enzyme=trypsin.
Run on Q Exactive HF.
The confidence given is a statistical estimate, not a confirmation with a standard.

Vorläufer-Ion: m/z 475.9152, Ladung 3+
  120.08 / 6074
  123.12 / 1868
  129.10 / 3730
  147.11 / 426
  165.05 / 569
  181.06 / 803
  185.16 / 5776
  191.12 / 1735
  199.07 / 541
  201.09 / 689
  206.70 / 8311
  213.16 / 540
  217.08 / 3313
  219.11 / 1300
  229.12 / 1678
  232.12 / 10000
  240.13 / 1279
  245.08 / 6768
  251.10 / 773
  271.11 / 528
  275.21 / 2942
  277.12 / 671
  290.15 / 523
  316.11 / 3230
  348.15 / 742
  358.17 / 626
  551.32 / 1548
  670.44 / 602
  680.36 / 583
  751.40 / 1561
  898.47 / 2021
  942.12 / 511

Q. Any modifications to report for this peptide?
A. No, none.

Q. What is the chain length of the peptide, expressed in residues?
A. Residue count: 12.

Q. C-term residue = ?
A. That is lysine (K).

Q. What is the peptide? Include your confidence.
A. VIDEAFAEFEKK
Chance of being right: 99%

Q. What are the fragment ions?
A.
y1	147.11
y2	275.21
y4	551.32
y5	680.36
y6	751.40
y7	898.47
b2	213.16
y1-H2O	129.10
a2	185.16
internal-AFA	290.15
internal-DEA	316.11
internal-EAF	348.15
imm(F)	120.08

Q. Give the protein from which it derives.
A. Pyruvate synthase subunit PorA (porA, Q51804), residues 235 to 246.